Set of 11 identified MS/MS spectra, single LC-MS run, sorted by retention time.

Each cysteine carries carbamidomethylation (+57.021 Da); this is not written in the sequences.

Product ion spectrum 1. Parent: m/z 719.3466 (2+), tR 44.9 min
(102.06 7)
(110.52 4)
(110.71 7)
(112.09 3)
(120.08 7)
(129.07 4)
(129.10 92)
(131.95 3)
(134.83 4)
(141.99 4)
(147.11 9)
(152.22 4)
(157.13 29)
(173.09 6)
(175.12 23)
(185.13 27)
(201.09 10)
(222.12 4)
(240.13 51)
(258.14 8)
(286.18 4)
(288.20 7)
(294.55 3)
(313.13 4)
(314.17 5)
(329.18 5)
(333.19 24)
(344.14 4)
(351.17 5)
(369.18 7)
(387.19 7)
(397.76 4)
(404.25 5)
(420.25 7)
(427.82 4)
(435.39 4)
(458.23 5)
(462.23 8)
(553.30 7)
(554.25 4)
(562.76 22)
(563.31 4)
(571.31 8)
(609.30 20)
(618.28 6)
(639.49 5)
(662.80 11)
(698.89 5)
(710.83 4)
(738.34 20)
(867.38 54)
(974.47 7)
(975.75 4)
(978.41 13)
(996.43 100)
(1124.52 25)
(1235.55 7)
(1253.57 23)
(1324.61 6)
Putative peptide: IAEKEEEFEGTR
Certainty: 0.99
Close rivals: none in contention
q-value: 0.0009
What each peak is:
- y1, 175.12
- y3, 333.19
- y4, 462.23
- y5, 609.30
- y6, 738.34
- y7, 867.38
- y8, 996.43
- y9, 1124.52
- y9^2+, 562.76
- y10, 1253.57
- y11, 1324.61
- y11^2+, 662.80
- b2, 185.13
- b3, 314.17
- b5, 571.31
- y8-H2O, 978.41
- y9-NH3^2+, 554.25
- y10-H2O, 1235.55
- y10-H2O^2+, 618.28
- b5-H2O, 553.30
- a2, 157.13
- a3, 286.18
- parent-NH3^2+, 710.83
- int(AE-CO), 173.09
- int(AE), 201.09
- int(EK-H2O), 240.13
- int(EK), 258.14
- int(AEK), 329.18
- int(EKE-H2O), 369.18
- int(EKE), 387.19
- int(AEKE), 458.23
- imm. E, 102.06
- imm. R-NH3, 112.09
- imm. F, 120.08

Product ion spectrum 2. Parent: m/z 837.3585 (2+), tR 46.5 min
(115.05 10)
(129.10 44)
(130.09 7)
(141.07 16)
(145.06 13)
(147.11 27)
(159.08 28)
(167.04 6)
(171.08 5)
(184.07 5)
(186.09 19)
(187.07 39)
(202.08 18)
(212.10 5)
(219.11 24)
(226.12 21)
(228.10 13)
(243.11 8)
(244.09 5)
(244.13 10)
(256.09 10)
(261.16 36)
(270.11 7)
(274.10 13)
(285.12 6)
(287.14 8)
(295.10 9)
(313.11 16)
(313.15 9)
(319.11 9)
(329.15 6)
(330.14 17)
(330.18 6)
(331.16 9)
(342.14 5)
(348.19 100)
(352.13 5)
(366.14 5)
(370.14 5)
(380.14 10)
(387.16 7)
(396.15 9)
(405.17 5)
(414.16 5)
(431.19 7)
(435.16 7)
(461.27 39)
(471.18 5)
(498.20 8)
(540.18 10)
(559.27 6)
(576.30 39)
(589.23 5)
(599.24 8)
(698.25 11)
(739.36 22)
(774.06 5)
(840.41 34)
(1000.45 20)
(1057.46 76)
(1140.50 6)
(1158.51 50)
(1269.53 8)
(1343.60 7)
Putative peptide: GESGGQTGCTYDISNK
Certainty: 0.99
Close rivals: none in contention
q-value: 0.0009
What each peak is:
- y1, 147.11
- y2, 261.16
- y3, 348.19
- y4, 461.27
- y5, 576.30
- y6, 739.36
- y7, 840.41
- y8, 1000.45
- y9, 1057.46
- y10, 1158.51
- y12, 1343.60
- b2, 187.07
- b3, 274.10
- y1-H2O, 129.10
- y1-NH3, 130.09
- y2-NH3, 244.13
- y3-H2O, 330.18
- y3-NH3, 331.16
- y5-NH3, 559.27
- y10-H2O, 1140.50
- y11-NH3, 1269.53
- b3-H2O, 256.09
- b4-H2O, 313.11
- b5-H2O, 370.14
- b6-H2O, 498.20
- b7-H2O, 599.24
- a2, 159.08
- int(GG), 115.05
- int(SG), 145.06
- int(SN-H2O), 184.07
- int(GQ), 186.09
- int(SN), 202.08
- int(GGQ), 243.11
- int(GQT), 287.14
- int(TGC), 319.11
- int(SGGQ), 330.14
- int(TYD), 380.14
- int(CTYD), 540.18

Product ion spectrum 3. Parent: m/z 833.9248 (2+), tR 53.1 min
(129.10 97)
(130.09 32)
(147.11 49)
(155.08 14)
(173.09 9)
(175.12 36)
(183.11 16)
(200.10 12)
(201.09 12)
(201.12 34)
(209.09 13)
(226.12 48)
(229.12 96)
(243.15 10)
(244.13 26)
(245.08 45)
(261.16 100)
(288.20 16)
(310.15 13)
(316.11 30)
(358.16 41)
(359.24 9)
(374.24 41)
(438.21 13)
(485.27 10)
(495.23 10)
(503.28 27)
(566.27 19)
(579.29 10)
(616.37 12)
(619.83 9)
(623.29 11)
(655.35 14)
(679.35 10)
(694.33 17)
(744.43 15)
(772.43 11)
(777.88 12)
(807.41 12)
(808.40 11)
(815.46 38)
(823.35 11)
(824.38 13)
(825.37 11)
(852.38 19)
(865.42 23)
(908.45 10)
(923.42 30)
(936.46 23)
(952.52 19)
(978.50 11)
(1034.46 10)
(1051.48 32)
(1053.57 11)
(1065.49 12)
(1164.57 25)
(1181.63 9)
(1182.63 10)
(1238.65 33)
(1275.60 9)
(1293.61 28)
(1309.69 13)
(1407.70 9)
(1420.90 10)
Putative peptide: LDEAGGHTAAQIELNK
Certainty: 0.99
Close rivals: none in contention
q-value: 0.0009
What each peak is:
- y1, 147.11
- y2, 261.16
- y3, 374.24
- y4, 503.28
- y5, 616.37
- y6, 744.43
- y7, 815.46
- y11, 1181.63
- y12, 1238.65
- y12^2+, 619.83
- y13, 1309.69
- y13^2+, 655.35
- b2, 229.12
- b3, 358.16
- b9, 852.38
- b10, 923.42
- b11, 1051.48
- b12, 1164.57
- b13, 1293.61
- y1-H2O, 129.10
- y1-NH3, 130.09
- y2-H2O, 243.15
- y2-NH3, 244.13
- y4-H2O, 485.27
- b11-NH3, 1034.46
- b13-H2O, 1275.60
- a2, 201.12
- int(TA-H2O), 155.08
- int(TA), 173.09
- int(AQ), 200.10
- int(EA), 201.09
- int(DE), 245.08
- int(HTA), 310.15
- int(DEA), 316.11
- y11 iso1, 1182.63

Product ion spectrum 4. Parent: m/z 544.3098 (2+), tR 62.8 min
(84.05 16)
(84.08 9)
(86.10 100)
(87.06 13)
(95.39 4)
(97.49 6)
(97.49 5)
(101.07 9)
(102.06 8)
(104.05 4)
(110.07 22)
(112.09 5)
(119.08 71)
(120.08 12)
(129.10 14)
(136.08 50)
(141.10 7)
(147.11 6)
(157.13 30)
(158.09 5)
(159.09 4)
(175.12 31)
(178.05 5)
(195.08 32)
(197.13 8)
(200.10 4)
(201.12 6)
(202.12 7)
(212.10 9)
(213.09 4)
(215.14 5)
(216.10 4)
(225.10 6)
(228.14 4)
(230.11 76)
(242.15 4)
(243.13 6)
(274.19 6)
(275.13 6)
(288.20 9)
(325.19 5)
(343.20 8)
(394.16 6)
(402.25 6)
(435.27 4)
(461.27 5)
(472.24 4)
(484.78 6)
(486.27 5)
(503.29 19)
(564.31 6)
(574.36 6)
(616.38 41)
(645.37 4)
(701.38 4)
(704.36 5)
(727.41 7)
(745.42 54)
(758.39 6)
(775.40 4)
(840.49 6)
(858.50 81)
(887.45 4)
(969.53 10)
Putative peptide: TQLELSQIR
Certainty: 0.99
Close rivals: none in contention
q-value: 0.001
What each peak is:
- y1, 175.12
- y2, 288.20
- y4, 503.29
- y5, 616.38
- y6, 745.42
- y7, 858.50
- b2, 230.11
- b3, 343.20
- b4, 472.24
- y1-NH3, 158.09
- y4-NH3, 486.27
- y6-H2O, 727.41
- y7-H2O, 840.49
- y8-NH3, 969.53
- y8-H2O^2+, 484.78
- b2-H2O, 212.10
- b2-NH3, 213.09
- b3-H2O, 325.19
- a2, 202.12
- int(LS), 201.12
- int(LE-CO), 215.14
- int(SQ), 216.10
- int(QL), 242.15
- int(LE), 243.13
- imm. E-H2O, 84.05
- imm. L/I, 86.10
- imm. Q, 101.07
- imm. E, 102.06
- imm. R-NH3, 112.09

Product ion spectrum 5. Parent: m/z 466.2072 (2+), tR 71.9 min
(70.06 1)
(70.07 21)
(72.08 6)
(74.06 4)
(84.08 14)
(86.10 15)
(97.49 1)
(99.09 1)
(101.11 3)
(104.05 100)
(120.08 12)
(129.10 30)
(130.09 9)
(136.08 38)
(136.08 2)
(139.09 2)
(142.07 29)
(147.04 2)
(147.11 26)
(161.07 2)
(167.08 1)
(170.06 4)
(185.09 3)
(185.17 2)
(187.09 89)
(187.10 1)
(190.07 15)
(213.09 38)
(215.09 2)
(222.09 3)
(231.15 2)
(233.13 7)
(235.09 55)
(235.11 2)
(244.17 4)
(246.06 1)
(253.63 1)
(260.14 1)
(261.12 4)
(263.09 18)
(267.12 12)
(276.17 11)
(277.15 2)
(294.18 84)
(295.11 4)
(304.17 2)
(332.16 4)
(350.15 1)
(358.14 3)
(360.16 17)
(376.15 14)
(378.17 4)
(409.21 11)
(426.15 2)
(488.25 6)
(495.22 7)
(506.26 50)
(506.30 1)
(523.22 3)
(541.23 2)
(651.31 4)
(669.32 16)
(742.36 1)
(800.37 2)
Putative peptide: MMYPDFK
Certainty: 0.99
Close rivals: none in contention
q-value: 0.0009
What each peak is:
- y1, 147.11
- y2, 294.18
- y3, 409.21
- y4, 506.26
- y4^2+, 253.63
- y5, 669.32
- y6, 800.37
- b2, 263.09
- b3, 426.15
- y1-H2O, 129.10
- y1-NH3, 130.09
- y2-H2O, 276.17
- y2-NH3, 277.15
- y4-H2O, 488.25
- y5-H2O, 651.31
- a2, 235.09
- int(PD-CO), 185.09
- int(PD), 213.09
- int(YP-CO), 233.13
- int(YP), 261.12
- int(MY-CO), 267.12
- int(MY), 295.11
- int(PDF), 360.16
- int(YPD), 376.15
- int(YPDF), 523.22
- imm. P, 70.07
- imm. K-NH3, 84.08
- imm. K, 101.11
- imm. M, 104.05
- imm. F, 120.08
- imm. Y, 136.08

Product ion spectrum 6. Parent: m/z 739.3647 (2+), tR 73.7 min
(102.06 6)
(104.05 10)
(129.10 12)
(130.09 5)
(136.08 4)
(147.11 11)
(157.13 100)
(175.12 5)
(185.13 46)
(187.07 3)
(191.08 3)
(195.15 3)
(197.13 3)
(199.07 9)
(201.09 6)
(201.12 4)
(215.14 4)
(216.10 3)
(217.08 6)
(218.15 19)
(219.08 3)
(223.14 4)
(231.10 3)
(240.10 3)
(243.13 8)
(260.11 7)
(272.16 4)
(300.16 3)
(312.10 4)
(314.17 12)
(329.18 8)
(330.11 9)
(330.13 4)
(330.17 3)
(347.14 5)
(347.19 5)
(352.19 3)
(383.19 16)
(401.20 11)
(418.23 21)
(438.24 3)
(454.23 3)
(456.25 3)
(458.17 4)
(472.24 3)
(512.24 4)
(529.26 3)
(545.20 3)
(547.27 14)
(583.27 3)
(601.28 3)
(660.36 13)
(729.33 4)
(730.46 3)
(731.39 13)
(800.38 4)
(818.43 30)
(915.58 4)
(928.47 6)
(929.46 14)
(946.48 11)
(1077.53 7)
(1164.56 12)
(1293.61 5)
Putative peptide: AIESMQASLEAEAK
Certainty: 0.90
Close rivals: AIESMQSALEAEAK - 0.10
Two adjacent residues could be the other way round.
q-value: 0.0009
What each peak is under the best match:
- y1, 147.11
- y2, 218.15
- y3, 347.19
- y4, 418.23
- y5, 547.27
- y6, 660.36
- y8, 818.43
- y9, 946.48
- y10, 1077.53
- y11, 1164.56
- y12, 1293.61
- b2, 185.13
- b3, 314.17
- b4, 401.20
- y1-H2O, 129.10
- y1-NH3, 130.09
- y2-NH3, 201.12
- y3-H2O, 329.18
- y3-NH3, 330.17
- y5-H2O, 529.26
- y9-H2O, 928.47
- y9-NH3, 929.46
- b4-H2O, 383.19
- a2, 157.13
- int(SM-CO), 191.08
- int(ES-H2O), 199.07
- int(EA), 201.09
- int(IE-CO), 215.14
- int(ES), 217.08
- int(SM), 219.08
- int(IE), 243.13
- int(MQ), 260.11
- int(ASL), 272.16
- int(EAE), 330.13
- int(SMQ), 347.14
- imm. E, 102.06
- imm. M, 104.05

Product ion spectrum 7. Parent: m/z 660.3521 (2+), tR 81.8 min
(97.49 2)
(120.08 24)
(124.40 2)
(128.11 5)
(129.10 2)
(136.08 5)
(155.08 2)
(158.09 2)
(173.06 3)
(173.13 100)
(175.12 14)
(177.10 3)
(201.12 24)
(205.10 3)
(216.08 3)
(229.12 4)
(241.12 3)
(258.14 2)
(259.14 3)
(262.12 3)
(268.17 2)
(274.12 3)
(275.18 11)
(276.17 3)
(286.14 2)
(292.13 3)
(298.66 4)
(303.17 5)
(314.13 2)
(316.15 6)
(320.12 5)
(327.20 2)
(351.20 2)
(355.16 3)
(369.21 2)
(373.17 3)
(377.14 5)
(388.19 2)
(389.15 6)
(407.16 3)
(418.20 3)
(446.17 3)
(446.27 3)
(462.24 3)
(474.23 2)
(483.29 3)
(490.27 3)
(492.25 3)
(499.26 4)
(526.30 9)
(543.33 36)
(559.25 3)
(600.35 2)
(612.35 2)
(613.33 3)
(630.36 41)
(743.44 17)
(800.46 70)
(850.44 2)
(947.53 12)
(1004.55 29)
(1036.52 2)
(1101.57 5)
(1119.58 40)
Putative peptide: SIDGFGLSPGITR
Certainty: 0.99
Close rivals: none in contention
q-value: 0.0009
What each peak is:
- y1, 175.12
- y2, 276.17
- y4, 446.27
- y5, 543.33
- y6, 630.36
- y7, 743.44
- y8, 800.46
- y9, 947.53
- y10, 1004.55
- y11, 1119.58
- b2, 201.12
- b3, 316.15
- b4, 373.17
- y1-NH3, 158.09
- y2-NH3, 259.14
- y5-NH3, 526.30
- y6-H2O, 612.35
- y6-NH3, 613.33
- y11-H2O, 1101.57
- b4-H2O, 355.16
- b6-H2O, 559.25
- a2, 173.13
- int(PG), 155.08
- int(DG), 173.06
- int(GF-CO), 177.10
- int(GF), 205.10
- int(ID), 229.12
- int(GLS), 258.14
- int(GFG), 262.12
- int(PGI), 268.17
- int(IDG), 286.14
- int(DGF), 320.12
- int(PGIT), 369.21
- int(DGFG), 377.14
- imm. F, 120.08

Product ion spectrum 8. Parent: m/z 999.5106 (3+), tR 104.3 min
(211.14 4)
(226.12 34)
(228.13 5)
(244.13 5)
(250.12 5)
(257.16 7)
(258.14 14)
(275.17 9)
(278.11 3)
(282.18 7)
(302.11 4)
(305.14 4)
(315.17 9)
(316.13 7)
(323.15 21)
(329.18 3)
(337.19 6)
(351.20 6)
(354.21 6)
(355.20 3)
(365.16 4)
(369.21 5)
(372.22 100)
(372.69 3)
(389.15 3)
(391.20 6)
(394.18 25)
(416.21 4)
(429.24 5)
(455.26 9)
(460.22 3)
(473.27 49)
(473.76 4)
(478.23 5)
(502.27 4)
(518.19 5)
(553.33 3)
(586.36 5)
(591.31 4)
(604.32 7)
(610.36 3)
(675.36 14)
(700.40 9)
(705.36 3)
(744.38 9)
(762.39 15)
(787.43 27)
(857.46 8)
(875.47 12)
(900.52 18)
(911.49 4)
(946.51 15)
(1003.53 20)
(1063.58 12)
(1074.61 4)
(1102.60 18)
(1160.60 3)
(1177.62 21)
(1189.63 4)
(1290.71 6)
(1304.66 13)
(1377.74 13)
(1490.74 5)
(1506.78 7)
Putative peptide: GHQAPLASLAGVSDWESLNYLSNITPQK
Certainty: 0.99
Close rivals: none in contention
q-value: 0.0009
What each peak is:
- y2, 275.17
- y3, 372.22
- y4, 473.27
- y5, 586.36
- y6, 700.40
- y7, 787.43
- y8, 900.52
- y9, 1063.58
- y10, 1177.62
- y11, 1290.71
- y12, 1377.74
- y13, 1506.78
- b3, 323.15
- b4, 394.18
- b6, 604.32
- b7, 675.36
- b8, 762.39
- b9, 875.47
- b10, 946.51
- b10^2+, 473.76
- b11, 1003.53
- b11^2+, 502.27
- b12, 1102.60
- b13, 1189.63
- b14, 1304.66
- b15, 1490.74
- y2-H2O, 257.16
- y2-NH3, 258.14
- y3-H2O, 354.21
- y3-NH3, 355.20
- y4-H2O, 455.26
- y4-H2O^2+, 228.13
- y10-NH3, 1160.60
- b3-H2O, 305.14
- b8-H2O, 744.38
- b8-H2O^2+, 372.69
- b9-H2O, 857.46
- b9-H2O^2+, 429.24
- a12, 1074.61
- int(PL), 211.14
- int(PQ), 226.12
- int(GVS), 244.13
- int(NY-CO), 250.12
- int(NY), 278.11
- int(APL), 282.18
- int(DW), 302.11
- int(SLN), 315.17
- int(WE), 316.13
- int(NIT), 329.18
- int(PLAS), 369.21
- int(SDW), 389.15
- int(LNY), 391.20
- int(SNIT), 416.21
- int(SLNY), 478.23
- int(SDWE), 518.19
- int(PLASLA), 553.33

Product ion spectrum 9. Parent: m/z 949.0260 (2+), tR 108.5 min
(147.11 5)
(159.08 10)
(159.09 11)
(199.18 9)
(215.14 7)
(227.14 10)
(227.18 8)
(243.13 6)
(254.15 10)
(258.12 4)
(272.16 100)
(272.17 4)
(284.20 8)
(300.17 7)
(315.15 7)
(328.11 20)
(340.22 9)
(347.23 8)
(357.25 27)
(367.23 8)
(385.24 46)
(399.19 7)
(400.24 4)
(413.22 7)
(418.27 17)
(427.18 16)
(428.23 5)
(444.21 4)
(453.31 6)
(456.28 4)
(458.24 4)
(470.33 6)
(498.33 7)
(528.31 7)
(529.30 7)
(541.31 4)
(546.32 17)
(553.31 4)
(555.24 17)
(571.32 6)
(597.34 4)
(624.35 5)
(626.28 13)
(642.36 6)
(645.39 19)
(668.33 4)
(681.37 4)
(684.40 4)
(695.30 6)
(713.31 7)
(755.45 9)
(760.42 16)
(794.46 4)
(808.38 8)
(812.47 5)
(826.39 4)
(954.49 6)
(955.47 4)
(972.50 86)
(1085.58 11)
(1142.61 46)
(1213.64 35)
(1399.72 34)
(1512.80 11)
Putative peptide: TGLIIWAGLPDDVQASLK
Certainty: 0.99
Close rivals: none in contention
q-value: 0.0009
What each peak is:
- y1, 147.11
- y3, 347.23
- y4, 418.27
- y5, 546.32
- y6, 645.39
- y7, 760.42
- y9, 972.50
- y10, 1085.58
- y11, 1142.61
- y12, 1213.64
- y13, 1399.72
- y14, 1512.80
- b2, 159.08
- b3, 272.16
- b4, 385.24
- b5, 498.33
- b6, 684.40
- b7, 755.45
- b8, 812.47
- y5-H2O, 528.31
- y5-NH3, 529.30
- y9-H2O, 954.49
- y9-NH3, 955.47
- b3-H2O, 254.15
- b4-H2O, 367.23
- b8-H2O, 794.46
- a4, 357.25
- a5, 470.33
- int(LI-CO), 199.18
- int(LI), 227.18
- int(WA), 258.12
- int(IW-CO), 272.17
- int(GLI), 284.20
- int(IW), 300.17
- int(WAG), 315.15
- int(PDD), 328.11
- int(PDDV), 427.18
- int(IWAG), 428.23
- int(PDDVQ), 555.24
- int(PDDVQA), 626.28
- imm. W, 159.09

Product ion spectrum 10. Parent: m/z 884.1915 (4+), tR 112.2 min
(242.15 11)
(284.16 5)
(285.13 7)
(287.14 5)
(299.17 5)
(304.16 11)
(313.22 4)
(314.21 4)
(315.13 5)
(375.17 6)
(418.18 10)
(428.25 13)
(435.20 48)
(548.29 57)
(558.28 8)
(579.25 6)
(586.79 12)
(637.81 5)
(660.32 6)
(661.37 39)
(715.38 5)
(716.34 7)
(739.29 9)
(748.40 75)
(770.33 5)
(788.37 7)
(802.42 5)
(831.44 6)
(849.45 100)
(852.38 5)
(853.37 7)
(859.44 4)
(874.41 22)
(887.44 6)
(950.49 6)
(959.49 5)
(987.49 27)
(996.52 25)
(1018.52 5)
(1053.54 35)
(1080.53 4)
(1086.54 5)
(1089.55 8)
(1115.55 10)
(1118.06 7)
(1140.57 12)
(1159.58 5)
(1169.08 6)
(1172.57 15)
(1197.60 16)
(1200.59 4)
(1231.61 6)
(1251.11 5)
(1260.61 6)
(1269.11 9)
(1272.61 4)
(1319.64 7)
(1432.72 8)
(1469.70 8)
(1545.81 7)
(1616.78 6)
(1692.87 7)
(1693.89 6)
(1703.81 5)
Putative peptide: KLADQCTGLQGFLIFHSFGGGTGSGFTSLLMER as its M+1 isotope
Certainty: 0.90
Close rivals: none in contention
What each peak is:
- y2, 304.16
- y3, 435.20
- y4, 548.29
- y5, 661.37
- y6, 748.40
- y7, 849.45
- y8, 996.52
- y9, 1053.54
- y10, 1140.57
- y11, 1197.60
- y15, 1469.70
- y16, 1616.78
- y17, 1703.81
- b3, 313.22
- b4, 428.25
- b6, 716.34
- b8, 874.41
- b9, 987.49
- b10, 1115.55
- b10^2+, 558.28
- b11, 1172.57
- b11^2+, 586.79
- b12, 1319.64
- b12^2+, 660.32
- b13, 1432.72
- b14, 1545.81
- b15, 1692.87
- b20^2+, 1089.55
- b21^2+, 1118.06
- b25^2+, 1269.11
- y2-NH3, 287.14
- y3-NH3, 418.18
- y7-H2O, 831.44
- y23-H2O^2+, 1200.59
- b20-H2O^2+, 1080.53
- b22-H2O^2+, 1159.58
- b24-H2O^2+, 1231.61
- a9, 959.49
- int(LQ), 242.15
- int(FH), 285.13
- int(GLQ), 299.17
- int(SLL), 314.21
- int(ADQ), 315.13

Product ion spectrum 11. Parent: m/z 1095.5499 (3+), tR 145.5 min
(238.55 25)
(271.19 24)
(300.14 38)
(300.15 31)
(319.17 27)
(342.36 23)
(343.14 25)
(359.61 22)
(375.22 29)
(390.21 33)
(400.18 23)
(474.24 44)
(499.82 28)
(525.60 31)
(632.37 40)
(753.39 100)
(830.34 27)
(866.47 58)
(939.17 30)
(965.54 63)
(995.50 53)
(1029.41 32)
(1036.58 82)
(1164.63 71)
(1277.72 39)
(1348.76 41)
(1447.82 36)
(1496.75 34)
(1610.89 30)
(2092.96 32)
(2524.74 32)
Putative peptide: MTQIMFETFNMPAMYVAIQAVLSLYASGR as its M+1 isotope
Certainty: 0.90
Close rivals: none in contention
What each peak is:
- y3, 319.17
- y4, 390.21
- y7, 753.39
- y8, 866.47
- y9, 965.54
- y10, 1036.58
- y11, 1164.63
- y12, 1277.72
- y13, 1348.76
- y14, 1447.82
- y15, 1610.89
- b4, 474.24
- b3-H2O, 343.14
- int(MPA), 300.14

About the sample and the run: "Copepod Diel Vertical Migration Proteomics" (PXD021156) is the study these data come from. Single copepods were homogenised and sonicated in SDS buffer, reduced and alkylated, then digested with trypsin on S-trap columns. Label-free LC-MS/MS used in-house C18 columns, a 120 min gradient and a Q Exactive Plus, with triplicate injections. The sample: organism: Pleuromamma xiphias; material: whole body (single copepod); setting: open ocean, subtropical Atlantic, plankton tow. Digestion of the proteins employed trypsin. Tandem mass spectra were obtained by HCD.